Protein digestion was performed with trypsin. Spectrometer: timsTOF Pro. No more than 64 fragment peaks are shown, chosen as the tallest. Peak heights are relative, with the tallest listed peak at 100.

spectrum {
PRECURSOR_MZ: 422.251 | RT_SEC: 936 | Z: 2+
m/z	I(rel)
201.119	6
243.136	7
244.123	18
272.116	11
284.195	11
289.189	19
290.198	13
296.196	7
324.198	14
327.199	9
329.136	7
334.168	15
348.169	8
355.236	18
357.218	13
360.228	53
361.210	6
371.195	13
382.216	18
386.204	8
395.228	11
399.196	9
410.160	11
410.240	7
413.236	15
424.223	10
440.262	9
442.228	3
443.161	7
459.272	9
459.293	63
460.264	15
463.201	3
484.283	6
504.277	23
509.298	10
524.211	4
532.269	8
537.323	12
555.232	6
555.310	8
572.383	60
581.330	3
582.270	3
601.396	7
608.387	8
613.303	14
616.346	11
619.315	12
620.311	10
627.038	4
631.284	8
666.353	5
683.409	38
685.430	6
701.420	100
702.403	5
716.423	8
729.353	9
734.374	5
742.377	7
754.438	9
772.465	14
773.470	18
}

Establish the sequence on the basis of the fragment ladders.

Precursor record: m/z 422.251 | charge 2+ | neutral mass 842.487 Da.

y series, reading in from the C-terminus, initial value water plus a proton (19.018):
y ion 289.189: +270.171 = unidentified residues
y ion 360.228: +71.039 = A
y ion 459.293: +99.065 = V
y ion 572.383: +113.090 = L/I
y ion 701.420: +129.037 = E
y ion 772.465: +71.045 = A
What is left from the last y ion to MH+: 71.03 = A

We read the b series from the N-terminus, starting from a proton (1.007):
b ion 484.283: +483.276 = unidentified residues
b ion 555.310: +71.027 = A
Going from the last b ion to the whole peptide (MH+ minus water): 270.17 = unidentified residues

What the steps support is AAELVA<gap 270.171>; they leave the rest open. Mass does not tell L from I, so L stands for either.

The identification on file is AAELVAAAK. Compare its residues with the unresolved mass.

The gap of 270.171 is AAK, calculated 270.169.
The whole peptide comes to 842.486 Da, against 842.487 measured.

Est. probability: 0.99
Annotation: 701.420 = y7, 459.293 = y5, 572.383 = y6, 360.228 = y4, 683.409 = y7-H2O, 289.189 = y3, 355.236 = internal LVAA, 772.465 = y8, 754.438 = y8-H2O, 555.310 = b6, 243.136 = internal EL, 484.283 = b5, 201.119 = y2-NH3